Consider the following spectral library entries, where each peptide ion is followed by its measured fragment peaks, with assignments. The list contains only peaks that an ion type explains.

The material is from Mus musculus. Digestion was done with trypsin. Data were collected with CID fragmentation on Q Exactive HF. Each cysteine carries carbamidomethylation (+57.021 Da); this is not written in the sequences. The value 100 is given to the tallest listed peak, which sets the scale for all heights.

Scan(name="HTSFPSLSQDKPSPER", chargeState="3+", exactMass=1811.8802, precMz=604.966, masses=np.array([401.216, 473.217, 488.246, 513.747, 585.302, 639.294, 657.300, 713.404, 752.365, 770.388, 828.422, 938.466, 956.477, 1043.514, 1340.685, 1574.783, 1812.893]), heights=np.array([10, 8, 4, 4, 53, 9, 8, 4, 5, 6, 16, 7, 4, 4, 33, 18, 100]), ann=["y3", "b4", "y4", "y9-NH3^2", "y5", "b6-H2O", "b6", "y6", "b7-H2O", "b7", "y7", "y8-H2O", "y8", "y9", "y12", "y14", "parent"])
Probability correct: 0.99